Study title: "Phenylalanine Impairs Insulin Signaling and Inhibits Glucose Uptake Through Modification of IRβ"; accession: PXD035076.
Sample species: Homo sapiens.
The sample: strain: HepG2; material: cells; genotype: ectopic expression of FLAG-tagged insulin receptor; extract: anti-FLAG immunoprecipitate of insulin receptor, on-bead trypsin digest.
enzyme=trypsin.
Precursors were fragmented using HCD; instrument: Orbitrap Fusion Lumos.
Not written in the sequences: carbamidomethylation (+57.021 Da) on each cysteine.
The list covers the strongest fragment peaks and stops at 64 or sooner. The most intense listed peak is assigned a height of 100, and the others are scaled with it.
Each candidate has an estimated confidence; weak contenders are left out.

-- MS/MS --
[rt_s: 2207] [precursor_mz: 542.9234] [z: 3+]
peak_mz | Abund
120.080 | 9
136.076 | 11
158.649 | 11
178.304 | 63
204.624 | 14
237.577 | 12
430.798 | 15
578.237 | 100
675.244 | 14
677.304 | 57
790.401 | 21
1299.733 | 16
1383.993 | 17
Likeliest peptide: TSYGWIEIVGCADR (tentative, 60%)
Identified fragments:
578.24,y5
677.30,y6
790.40,y7
136.08,imm Y